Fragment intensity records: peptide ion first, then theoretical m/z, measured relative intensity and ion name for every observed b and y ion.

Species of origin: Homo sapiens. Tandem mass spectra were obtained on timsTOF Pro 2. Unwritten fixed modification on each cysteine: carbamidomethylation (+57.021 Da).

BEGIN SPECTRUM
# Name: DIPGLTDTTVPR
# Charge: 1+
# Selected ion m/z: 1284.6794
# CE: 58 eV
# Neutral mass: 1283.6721
         M/Z    Abundance          Ion
     573.336          100           y5
     789.410           73           y7
    1013.515           63          b10
     371.240           37           y3
    1169.652           31          y11
     902.494           26           y8
     383.193           25           b4
     688.362           25           y6
     914.447           14           b9
     813.399           12           b8
    1056.568           12          y10
END SPECTRUM

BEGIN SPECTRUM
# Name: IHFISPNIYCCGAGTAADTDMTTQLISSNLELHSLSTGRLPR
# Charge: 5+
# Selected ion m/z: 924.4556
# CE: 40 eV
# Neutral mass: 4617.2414
         M/Z    Abundance          Ion
     940.521          100        y17²⁺
     883.979           84        y16²⁺
     922.515           84           b8
    1227.660           81        y22²⁺
     997.063           76        y18²⁺
    1162.140           72        y21²⁺
     398.219           67           b3
     562.320           61        y10²⁺
     598.335           61           b5
     795.863           61        b14²⁺
     511.303           59           b4
     623.308           53        b10²⁺
    1085.578           51           b9
     461.761           50         b8²⁺
     986.574           50           y9
    1578.801           50        y30²⁺
     731.834           49        b12²⁺
     350.217           48         y6²⁺
    1543.283           47        y29²⁺
     683.383           45        y12²⁺
    1025.462           44        b19²⁺
    1607.312           44        y31²⁺
     493.791           43         y9²⁺
     840.463           43        y15²⁺
    1464.248           41        y27²⁺
    1428.730           40        y26²⁺
     618.862           39        y11²⁺
     543.293           35         b9²⁺
    1199.019           35        b22²⁺
     348.197           33         b6²⁺
    1061.092           33        y19²⁺
    1514.772           30        y28²⁺
     809.430           28           b7
    1082.975           27        b20²⁺
     405.219           26         b7²⁺
    1111.616           25        y20²⁺
    1245.609           24          b10
    1285.174           24        y23²⁺
    1462.661           24          b12
     796.947           22        y14²⁺
     881.906           21        b16²⁺
    1123.633           18          y10
     739.926           10        y13²⁺
    1335.698           10        y24²⁺
    1393.211           10        y25²⁺
     917.424            9        b17²⁺
END SPECTRUM

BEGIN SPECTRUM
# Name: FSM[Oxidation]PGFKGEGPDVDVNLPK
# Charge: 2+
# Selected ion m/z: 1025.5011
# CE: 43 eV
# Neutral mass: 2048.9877
         M/Z    Abundance          Ion
     471.293          100           y4
     570.361           64           y5
     479.196           62           b4
     244.166           42           y2
     357.250           41           y3
    1480.641           32          b14
     536.217           31           b5
     382.143           29           b3
     685.388           29           y6
     868.402           27           b8
     683.286           26           b6
    1239.622           13          y12
END SPECTRUM

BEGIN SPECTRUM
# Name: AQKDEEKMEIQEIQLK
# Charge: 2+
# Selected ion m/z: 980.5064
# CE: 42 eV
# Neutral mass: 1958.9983
         M/Z    Abundance          Ion
     501.340          100           y4
    1089.488           91           b9
     701.310           67           b6
     630.382           63           y5
     829.405           62           b7
     388.255           58           y3
    1259.703           52          y10
     443.225           47           b4
    1000.567           46           y8
    1459.673           43          b12
     758.441           38           y6
    1388.745           38          y11
    1131.608           33           y9
     260.197           26           y2
     960.445           13           b8
     572.267           12           b5
     871.525           12           y7
    1202.572           12          b10
END SPECTRUM

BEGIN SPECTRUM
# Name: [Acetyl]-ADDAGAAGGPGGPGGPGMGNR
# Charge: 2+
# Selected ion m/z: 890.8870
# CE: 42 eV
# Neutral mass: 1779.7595
         M/Z    Abundance          Ion
     472.167          100           b5
     543.205           67           b6
     614.242           31           b7
     415.146           28           b4
     344.109           24           b3
     631.298           24           y6
    1110.511           21          y13
     289.162           19           y2
     477.224           19           y4
     229.082           19           b2
    1053.489           18          y12
     346.183           17           y3
     671.263           16           b8
     842.394           15           y9
     882.359           15          b11
     745.341           14           y8
    1238.569           14          y15
     728.285           14           b9
     534.245           11           y5
     688.320            9           y7
     899.415            9          y10
    1366.628            8          y17
    1167.532            8          y14
    1309.607            5          y16
     939.380            4          b12
END SPECTRUM

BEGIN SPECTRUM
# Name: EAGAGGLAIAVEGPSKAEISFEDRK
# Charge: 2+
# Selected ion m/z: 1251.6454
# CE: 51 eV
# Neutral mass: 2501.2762
         M/Z    Abundance          Ion
    1463.749          100          y13
     740.394           77           b9
     418.241           70           y3
    1039.542           67          b12
    1592.792           60          y14
END SPECTRUM

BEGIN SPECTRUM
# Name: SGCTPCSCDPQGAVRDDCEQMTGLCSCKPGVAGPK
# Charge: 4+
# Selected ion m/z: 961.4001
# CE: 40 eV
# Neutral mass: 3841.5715
         M/Z    Abundance          Ion
     625.367          100           y7
     301.187           95           y3
    1025.312           92           b9
     663.223           73           b6
     305.091           68           b3
     406.139           67           b4
    1590.685           67        y29²⁺
     750.255           63           b7
    1409.641           36        y26²⁺
    1160.555           35          y11
    1076.893           16        b19²⁺
END SPECTRUM

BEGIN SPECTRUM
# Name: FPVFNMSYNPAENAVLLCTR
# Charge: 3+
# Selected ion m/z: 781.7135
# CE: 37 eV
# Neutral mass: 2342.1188
         M/Z    Abundance          Ion
    1100.487          100           b9
     605.308           80           b5
     823.381           64           b7
     662.365           60           y5
     761.434           53           y6
     549.281           51           y4
     832.471           44           y7
     622.327           40        y11²⁺
     436.197           36           y3
     946.514           36           y8
    1075.556           28           y9
     679.348           25        y12²⁺
     344.197           24           b3
     986.444           23           b8
    1146.594           13          y10
    1243.646           13          y11
     736.349           11           b6
END SPECTRUM

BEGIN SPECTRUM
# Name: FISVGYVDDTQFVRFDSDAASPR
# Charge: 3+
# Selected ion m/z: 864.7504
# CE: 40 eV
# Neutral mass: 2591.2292
         M/Z    Abundance          Ion
    1073.495          100        y19²⁺
     963.453           49        y17²⁺
    1046.487           42        b18²⁺
     501.278           39           y5
     261.160           38           b2
     348.192           32           b3
    1166.546           31        y21²⁺
     798.892           29        y14²⁺
    1223.088           25        y22²⁺
     667.345           18           b6
     965.432           17           y9
    1044.985           17        y18²⁺
     561.270           15        y10²⁺
     913.919           15        y16²⁺
    1123.030           14        y20²⁺
     272.172           12           y2
     504.282           11           b5
     856.405           10        y15²⁺
     447.260            8           b4
     684.339            7        y12²⁺
     703.337            6           y7
     359.204            5           y3
     818.364            5           y8
END SPECTRUM

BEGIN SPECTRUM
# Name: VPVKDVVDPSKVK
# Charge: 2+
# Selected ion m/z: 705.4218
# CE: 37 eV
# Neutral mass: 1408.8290
         M/Z    Abundance          Ion
     558.361          100           y5
     539.319           55           b5
     246.181           20           y2
    1114.647           19          y10
     772.456           18           y7
     424.292           18           b4
     638.387           18           b6
    1263.731           11          b12
     852.483           10           b8
     673.388           10           y6
     871.525            5           y8
     374.276            4           y3
    1164.662            4          b11
    1310.768            4          y12
     986.552            4           y9
END SPECTRUM

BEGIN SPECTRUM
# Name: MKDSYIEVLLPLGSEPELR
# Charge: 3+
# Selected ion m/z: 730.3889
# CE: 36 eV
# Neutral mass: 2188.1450
         M/Z    Abundance          Ion
     499.269          100         y9²⁺
     787.394           89           y7
     514.298           84           y4
     257.653           83         y4²⁺
     997.531           72           y9
     738.349           64           b6
    1079.544           59           b9
     867.392           56           b7
     483.734           54         b8²⁺
     900.479           40           y8
     730.373           38           y6
    1192.628           37          b10
     540.276           36         b9²⁺
     966.460           31           b8
     288.203           31           y2
     434.199           29         b7²⁺
     260.143           26           b2
     417.246           26           y3
     375.170           25           b3
     555.811           22        y10²⁺
    1223.699           21          y11
    1289.681           16          b11
    1110.615           10          y10
     625.265            7           b5
END SPECTRUM